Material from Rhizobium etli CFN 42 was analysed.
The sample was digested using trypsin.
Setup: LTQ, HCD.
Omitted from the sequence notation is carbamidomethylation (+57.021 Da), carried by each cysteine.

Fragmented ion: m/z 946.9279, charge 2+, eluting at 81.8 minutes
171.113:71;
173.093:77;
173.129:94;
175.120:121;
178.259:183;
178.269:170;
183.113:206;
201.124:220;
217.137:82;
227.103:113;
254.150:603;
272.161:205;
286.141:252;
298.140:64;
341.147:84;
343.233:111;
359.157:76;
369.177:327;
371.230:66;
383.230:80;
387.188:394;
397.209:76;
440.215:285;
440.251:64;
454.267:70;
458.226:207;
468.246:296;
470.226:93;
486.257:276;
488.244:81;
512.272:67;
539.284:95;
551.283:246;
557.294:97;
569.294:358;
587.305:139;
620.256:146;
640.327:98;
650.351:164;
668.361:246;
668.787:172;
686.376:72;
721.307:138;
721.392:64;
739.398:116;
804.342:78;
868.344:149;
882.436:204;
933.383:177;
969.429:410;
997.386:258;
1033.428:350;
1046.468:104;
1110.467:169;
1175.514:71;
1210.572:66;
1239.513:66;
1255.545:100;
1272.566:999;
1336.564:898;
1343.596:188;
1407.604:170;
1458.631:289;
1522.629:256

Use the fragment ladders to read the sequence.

The precursor at m/z 946.9279, charge 2+, has a neutral mass of 1891.841 Da.

Beginning at water plus a proton (19.018), read the y ions from the C-terminus:
y1 175.120: +156.102 = R
y ion 620.256: +445.136 = residues not identified by this step
y ion 721.307: +101.051 = T
y ion 868.344: +147.037 = M(+15.99)
y ion 997.386: +129.042 = E
y ion 1110.467: +113.081 = L/I
y ion 1239.513: +129.046 = E
y ion 1336.564: +97.051 = P
y ion 1407.604: +71.040 = A
y ion 1522.629: +115.025 = D
How far from the last y ion to MH+? 370.22 = residues not identified by this step

The b series goes from the N-terminus, and its starting value is a proton (1.007):
b2 201.124: +200.117 = a gap that fits L/I + S, or T + V (order open)
b3 272.161: +71.037 = A
b4 371.230: +99.069 = V
b5 486.257: +115.027 = D
b6 557.294: +71.037 = A

Reading, N- to C-terminus: [200.117]AVDAPELEM[+15.9949]T[445.136]R (unresolved stretches are given as masses). L = Leu or Ile.

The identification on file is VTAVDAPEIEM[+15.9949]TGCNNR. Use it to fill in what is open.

VT weighs 200.116, for the gap of 200.117.
GC[+57.0215]NN weighs 445.138, for the gap of 445.136.
Total: 1891.840 Da calculated, 1891.841 Da from the precursor.

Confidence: 99%
What each peak is: {"y1": 175.12, "y5": 620.26, "y6": 721.31, "y7": 868.34, "y8": 997.39, "y9": 1110.47, "y10": 1239.51, "y11": 1336.56, "y11^2+": 668.79, "y12": 1407.60, "y13": 1522.63, "b2": 201.12, "b3": 272.16, "b4": 371.23, "b5": 486.26, "b6": 557.29, "y7-CH4SO": 804.34, "y8-CH4SO": 933.38, "y9-CH4SO": 1046.47, "y10-CH4SO": 1175.51, "y11-CH4SO": 1272.57, "y12-CH4SO": 1343.60, "y13-CH4SO": 1458.63, "b2-H2O": 183.11, "b3-H2O": 254.15, "b5-H2O": 468.25, "b6-H2O": 539.28, "a2": 173.13, "a4": 343.23, "AVD internal": 286.14, "APE internal": 298.14, "TAVD internal": 387.19}